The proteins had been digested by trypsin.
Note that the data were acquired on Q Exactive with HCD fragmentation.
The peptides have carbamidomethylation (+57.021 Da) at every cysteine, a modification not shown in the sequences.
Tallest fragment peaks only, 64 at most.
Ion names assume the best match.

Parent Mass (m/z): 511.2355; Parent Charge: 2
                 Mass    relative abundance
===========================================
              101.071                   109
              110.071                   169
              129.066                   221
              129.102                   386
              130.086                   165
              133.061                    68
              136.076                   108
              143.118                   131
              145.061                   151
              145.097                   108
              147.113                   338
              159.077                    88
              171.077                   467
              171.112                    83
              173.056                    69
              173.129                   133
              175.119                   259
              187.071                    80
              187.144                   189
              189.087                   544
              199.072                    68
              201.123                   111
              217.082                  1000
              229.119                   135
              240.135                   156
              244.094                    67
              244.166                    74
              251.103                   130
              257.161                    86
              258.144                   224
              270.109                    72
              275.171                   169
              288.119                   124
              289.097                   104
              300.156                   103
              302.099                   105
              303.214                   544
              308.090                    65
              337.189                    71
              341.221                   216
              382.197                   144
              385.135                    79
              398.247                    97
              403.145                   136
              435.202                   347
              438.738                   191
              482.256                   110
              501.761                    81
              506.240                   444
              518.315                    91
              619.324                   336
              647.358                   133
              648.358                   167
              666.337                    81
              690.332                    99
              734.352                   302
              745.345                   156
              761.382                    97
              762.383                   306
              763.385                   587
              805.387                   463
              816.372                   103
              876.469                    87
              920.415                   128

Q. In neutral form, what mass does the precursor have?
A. With 1.00728 as the proton mass, (m/z − 1.00728) × 2 = 1020.456 Da.

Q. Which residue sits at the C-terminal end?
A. Lysine (K)

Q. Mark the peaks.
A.
y1	147.11
y2	275.17
y3	435.20
y4	506.24
y5	619.32
y6	734.35
y7	805.39
y8	920.42
b2	217.08
b3	288.12
b4	403.15
y1-18	129.10
y1-17	130.09
y2-18	257.16
y2-17	258.14
b2-18	199.07
b3-18	270.11
b4-18	385.14
a2	189.09
int(DA-28)	159.08
int(DA)	187.07
int(DL-28)	201.12
int(DL)	229.12
int(CQ)	289.10
int(ADL)	300.16
int(DAD)	302.10
imm. Q	101.07

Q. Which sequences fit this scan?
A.
1. TDADLACQK 99%

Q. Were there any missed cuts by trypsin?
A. The peptide contains none.